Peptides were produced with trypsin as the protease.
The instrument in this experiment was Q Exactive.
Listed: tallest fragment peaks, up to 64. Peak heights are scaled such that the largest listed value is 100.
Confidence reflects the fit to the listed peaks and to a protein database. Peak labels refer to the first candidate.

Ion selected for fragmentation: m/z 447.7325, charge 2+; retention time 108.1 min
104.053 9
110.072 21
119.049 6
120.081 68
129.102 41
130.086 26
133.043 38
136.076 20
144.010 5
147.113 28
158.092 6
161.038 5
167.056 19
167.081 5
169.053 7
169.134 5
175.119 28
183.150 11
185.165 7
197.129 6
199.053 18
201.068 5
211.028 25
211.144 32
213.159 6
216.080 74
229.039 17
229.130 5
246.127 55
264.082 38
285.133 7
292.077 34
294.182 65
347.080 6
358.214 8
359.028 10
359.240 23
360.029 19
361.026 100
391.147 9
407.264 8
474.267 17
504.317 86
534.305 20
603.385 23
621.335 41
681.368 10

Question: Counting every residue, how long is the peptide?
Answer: Peptide length = 7 residues.

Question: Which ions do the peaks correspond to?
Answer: 147.113 = y1; 294.182 = y2; 407.264 = y3; 504.317 = y4; 603.385 = y5; 292.077 = b2; 391.147 = b3; 129.102 = y1-H2O; 130.086 = y1-NH3; 133.043 = a1; 264.082 = a2; 358.214 = int. PLF; 104.053 = immonium M; 120.081 = immonium F

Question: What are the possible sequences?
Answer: {"C[+57.0215]MVPLFK": 0.99}

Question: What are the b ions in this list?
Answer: b2 and b3.

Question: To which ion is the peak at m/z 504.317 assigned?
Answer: The annotation at m/z 504.317 is y4, which stands for the last 4 residues (PLFK), charge 1+.